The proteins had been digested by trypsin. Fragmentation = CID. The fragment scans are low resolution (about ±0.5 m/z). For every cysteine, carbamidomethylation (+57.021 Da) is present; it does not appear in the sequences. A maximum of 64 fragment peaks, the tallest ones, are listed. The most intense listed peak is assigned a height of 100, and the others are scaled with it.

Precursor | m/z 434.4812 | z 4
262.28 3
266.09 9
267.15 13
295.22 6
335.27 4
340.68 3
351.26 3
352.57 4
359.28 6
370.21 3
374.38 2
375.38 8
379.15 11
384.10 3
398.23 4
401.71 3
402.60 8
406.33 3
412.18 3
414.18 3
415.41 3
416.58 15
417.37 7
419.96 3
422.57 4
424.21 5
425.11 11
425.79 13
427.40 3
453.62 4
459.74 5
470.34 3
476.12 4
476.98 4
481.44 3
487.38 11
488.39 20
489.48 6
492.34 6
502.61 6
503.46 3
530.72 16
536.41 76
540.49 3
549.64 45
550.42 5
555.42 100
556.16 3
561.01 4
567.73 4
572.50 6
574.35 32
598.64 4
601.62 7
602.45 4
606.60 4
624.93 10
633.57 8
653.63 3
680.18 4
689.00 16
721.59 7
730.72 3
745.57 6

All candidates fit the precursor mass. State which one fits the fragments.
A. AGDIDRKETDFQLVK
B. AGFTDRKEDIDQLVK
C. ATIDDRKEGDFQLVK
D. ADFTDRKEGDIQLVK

B: AGFTDRKEDIDQLVK.

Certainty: 99%
Matched peaks: 487.38 = y4 | 536.41 = y13(3+) | 555.42 = y14(3+) | 492.34 = b5 | 624.93 = b11(2+) | 689.00 = b12(2+)